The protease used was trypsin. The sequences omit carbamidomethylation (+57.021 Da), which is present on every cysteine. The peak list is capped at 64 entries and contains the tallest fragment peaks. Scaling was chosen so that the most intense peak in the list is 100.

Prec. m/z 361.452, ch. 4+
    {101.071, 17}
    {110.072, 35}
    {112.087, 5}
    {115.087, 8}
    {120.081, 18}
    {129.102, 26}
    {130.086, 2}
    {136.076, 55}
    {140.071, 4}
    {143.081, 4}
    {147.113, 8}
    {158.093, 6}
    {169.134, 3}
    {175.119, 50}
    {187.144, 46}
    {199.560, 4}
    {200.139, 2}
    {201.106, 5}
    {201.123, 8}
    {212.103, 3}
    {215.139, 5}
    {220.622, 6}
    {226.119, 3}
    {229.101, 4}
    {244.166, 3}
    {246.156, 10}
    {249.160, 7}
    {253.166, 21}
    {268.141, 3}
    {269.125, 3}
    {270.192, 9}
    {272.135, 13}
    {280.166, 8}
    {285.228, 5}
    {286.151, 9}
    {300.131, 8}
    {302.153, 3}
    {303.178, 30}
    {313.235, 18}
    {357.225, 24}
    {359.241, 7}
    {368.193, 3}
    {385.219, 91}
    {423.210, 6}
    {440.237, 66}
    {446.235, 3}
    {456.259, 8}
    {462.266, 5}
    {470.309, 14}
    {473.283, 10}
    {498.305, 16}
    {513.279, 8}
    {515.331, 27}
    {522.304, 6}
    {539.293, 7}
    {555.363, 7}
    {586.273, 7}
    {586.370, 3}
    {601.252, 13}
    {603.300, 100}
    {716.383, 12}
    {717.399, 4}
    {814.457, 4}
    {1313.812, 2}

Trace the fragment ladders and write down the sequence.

The 4+ precursor at m/z 361.452 corresponds to a neutral mass of 1441.779 Da.

Here is the y series, read from the C-terminus and starting from water plus a proton (19.018):
y1 175.119: +156.101 = R
y2 303.178: +128.059 = Q
y3 440.237: +137.059 = H
y4 603.300: +163.063 = Y
y5 716.383: +113.083 = L/I
Spacing between the final y ion and MH+: 726.40 = a gap of unknown composition

b ladder as read from the N-terminus, with a proton (1.007) as the base:
b2 270.192: +269.185 = a gap that may be L/I + R (this step gives no order)
b3 385.219: +115.027 = D
b4 498.305: +113.086 = L/I

Joining the ladders at b 498.305 and y 716.383: 229.11 = a gap that may be Q + T (this step gives no order)

The steps fix [269.185 Da]DL[229.11 Da]LYHQR, where a mass stands for residues that they leave open. Each L may be isoleucine.

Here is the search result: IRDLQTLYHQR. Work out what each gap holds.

269.185: IR, 269.185 by calculation
229.11: QT, 229.106 by calculation
The whole peptide comes to 1441.779 Da, against 1441.779 measured.

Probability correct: 99%
Peak labels: 101.071 -> imm. Q, 110.072 -> imm. H, 112.087 -> imm. R-NH3, 136.076 -> imm. Y, 158.093 -> y1-NH3+, 175.119 -> y1+, 187.144 -> int TL-CO, 215.139 -> int TL, 220.622 -> y3++, 253.166 -> b2-NH3+, 270.192 -> b2+, 272.135 -> int RD, 286.151 -> y2-NH3+, 302.153 -> y4++, 303.178 -> y2+, 357.225 -> a3+, 368.193 -> b3-NH3+, 385.219 -> b3+, 423.210 -> y3-NH3+, 440.237 -> y3+, 470.309 -> a4+, 498.305 -> b4+, 513.279 -> int RDLQ, 586.273 -> y4-NH3+, 603.300 -> y4+, 716.383 -> y5+